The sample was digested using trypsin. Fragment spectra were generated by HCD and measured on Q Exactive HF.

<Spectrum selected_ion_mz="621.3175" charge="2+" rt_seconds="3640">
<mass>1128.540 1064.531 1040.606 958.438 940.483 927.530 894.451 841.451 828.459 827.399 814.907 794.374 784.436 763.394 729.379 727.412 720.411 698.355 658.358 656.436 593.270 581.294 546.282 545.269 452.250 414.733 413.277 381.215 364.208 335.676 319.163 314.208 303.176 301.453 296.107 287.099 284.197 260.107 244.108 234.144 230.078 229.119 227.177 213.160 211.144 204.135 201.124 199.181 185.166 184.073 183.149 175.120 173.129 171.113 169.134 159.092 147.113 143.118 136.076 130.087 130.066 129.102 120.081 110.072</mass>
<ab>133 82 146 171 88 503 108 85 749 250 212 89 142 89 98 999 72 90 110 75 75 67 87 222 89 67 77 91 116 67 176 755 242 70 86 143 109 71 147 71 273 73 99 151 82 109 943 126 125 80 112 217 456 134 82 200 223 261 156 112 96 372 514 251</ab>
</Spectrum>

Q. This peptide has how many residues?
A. Length: 11 residues.

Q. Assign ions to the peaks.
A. 120.081 imm F | 129.102 y1-H2O | 130.087 y1-NH3 | 143.118 a2 | 147.113 y1 | 171.113 b2 | 234.144 y2 | 284.197 b3 | 381.215 y3 | 452.250 y4 | 698.355 y6 | 827.399 y7 | 958.438 y8 | 1128.540 y10

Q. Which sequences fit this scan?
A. LGLMEM(ox)VAFSK
P(correct): 99%
Probably mixed in: SLLVTPVLDAGR/2 at m/z 620.87, with 175.120 y1 | 201.124 b2 | 303.176 y3 | 314.208 b3 | 413.277 b4 | 727.412 y7 | 828.459 y8 | 927.530 y9 | 1040.606 y10